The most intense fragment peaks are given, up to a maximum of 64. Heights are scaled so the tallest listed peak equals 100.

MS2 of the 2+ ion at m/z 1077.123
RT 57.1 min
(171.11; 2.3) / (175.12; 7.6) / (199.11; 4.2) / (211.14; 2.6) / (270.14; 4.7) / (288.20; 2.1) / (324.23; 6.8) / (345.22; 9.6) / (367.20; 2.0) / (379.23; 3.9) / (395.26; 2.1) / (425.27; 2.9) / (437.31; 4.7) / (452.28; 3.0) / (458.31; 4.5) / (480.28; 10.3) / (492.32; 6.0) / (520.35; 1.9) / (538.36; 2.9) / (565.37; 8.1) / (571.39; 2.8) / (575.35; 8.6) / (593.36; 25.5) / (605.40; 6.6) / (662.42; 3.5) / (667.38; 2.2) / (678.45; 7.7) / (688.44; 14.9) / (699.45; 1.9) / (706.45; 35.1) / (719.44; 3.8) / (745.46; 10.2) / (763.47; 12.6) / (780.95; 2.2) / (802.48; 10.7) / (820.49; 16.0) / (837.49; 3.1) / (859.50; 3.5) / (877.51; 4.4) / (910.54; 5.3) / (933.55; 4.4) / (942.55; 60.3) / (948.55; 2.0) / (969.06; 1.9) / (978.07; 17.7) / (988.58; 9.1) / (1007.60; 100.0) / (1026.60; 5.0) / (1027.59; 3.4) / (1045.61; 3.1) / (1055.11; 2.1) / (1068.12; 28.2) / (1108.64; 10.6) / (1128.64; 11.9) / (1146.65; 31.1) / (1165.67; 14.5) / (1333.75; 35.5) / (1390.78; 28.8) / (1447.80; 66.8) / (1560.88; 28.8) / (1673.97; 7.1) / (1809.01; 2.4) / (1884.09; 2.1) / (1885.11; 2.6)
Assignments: a2 at 171.11, y1 at 175.12, b2 at 199.11, int. PL at 211.14, b3 at 270.14, y2 at 288.20, int. PLL at 324.23, y3 at 345.22, b4 at 367.20, int. PAPL at 379.23, int. APLL at 395.26, int. PLLL at 437.31, a5 at 452.28, y4 at 458.31, b5 at 480.28, int. PAPLL at 492.32, a6 at 565.37, y5 at 571.39, b6-H2O at 575.35, b6 at 593.36, int. PAPLLL at 605.40, y15²⁺ at 667.38, a7 at 678.45, b7-H2O at 688.44, y7 at 699.45, b7 at 706.45, b8-H2O at 745.46, b8 at 763.47, y18²⁺ at 780.95, b9-H2O at 802.48, b9 at 820.49, y19²⁺ at 837.49, y10 at 910.54, y21-H2O²⁺ at 933.55, y21²⁺ at 942.55, y22-H2O²⁺ at 969.06, y22²⁺ at 978.07, b11 at 988.58, y11 at 1007.60, y23²⁺ at 1026.60, b12-H2O at 1027.59, p-H2O²⁺ at 1068.12, y12 at 1108.64, b13-H2O at 1128.64, b13 at 1146.65, y13 at 1165.67, y15 at 1333.75, y16 at 1390.78, y17 at 1447.80, y18 at 1560.88, y19 at 1673.97, b21 at 1809.01, y21 at 1884.09, y21 M+1 at 1885.11
Best hit: TPAPLLLGGPAGTPPGGGALLGLR
How sure: 99%
Alternative assignments: nothing close
PTMs: none; Explained intensity: 96%; Precursor neutral mass: 2152.231 Da; Order not shown by the fragments: P10-A11, P15-G17, G18-A19

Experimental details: Experimental condition: run type: standard. Method used for fragmentation: HCD. Origin: chemical peptide synthesis.